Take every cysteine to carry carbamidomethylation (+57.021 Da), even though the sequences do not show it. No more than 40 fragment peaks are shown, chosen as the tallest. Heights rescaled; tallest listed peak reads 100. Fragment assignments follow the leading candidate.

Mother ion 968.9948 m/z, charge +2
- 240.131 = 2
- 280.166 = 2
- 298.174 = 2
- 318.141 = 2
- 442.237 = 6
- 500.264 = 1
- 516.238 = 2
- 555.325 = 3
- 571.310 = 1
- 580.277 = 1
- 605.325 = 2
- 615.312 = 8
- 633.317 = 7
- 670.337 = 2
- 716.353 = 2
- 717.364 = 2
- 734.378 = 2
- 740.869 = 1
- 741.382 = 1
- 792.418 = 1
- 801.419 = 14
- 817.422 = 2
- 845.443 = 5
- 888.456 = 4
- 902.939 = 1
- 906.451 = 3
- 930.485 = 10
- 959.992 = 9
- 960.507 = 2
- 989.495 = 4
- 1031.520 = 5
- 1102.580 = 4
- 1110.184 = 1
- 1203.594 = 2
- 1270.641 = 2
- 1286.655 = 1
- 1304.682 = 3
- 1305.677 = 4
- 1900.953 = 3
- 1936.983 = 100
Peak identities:
precursor 1936.983
y15^2+ 801.419
y8 930.485
precursor-H2O^2+ 959.992
b6-H2O 615.312
b6 633.317
y4 442.237
y9 1031.520
b10-H2O 989.495
y10 1102.580
b9-H2O 888.456
b9 906.451
y12 1304.682
y5 555.325
a6 605.325
b5-H2O 516.238
PTV internal 298.174
PTV-H2O internal 280.166
b3-H2O 318.141
b7-H2O 716.353
b8-H2O 817.422
b7 734.378
PTVTTA internal 571.310
y12-H2O 1286.655
y15-H2O^2+ 792.418
First choice: FTSPTVTTATPFMIHTGK
Confidence: fairly confident, 90%
Mods: none
Elemental formula: C88H137N21O26S
Share of listed intensity explained: 87%
Bond coverage: 8 of 17
Organism: Flavobacterium johnsoniae
Specificity: one end was not made by the enzyme
Stretches of unproven order: F1-S3, P4-V6, P11-M13, H15-K18

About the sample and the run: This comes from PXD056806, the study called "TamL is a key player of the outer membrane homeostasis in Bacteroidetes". Sample source (organism): Flavobacterium johnsoniae. Experimental condition: medium: CYE medium. The peptides result from digestion with trypsin. The instrument was timsTOF Pro.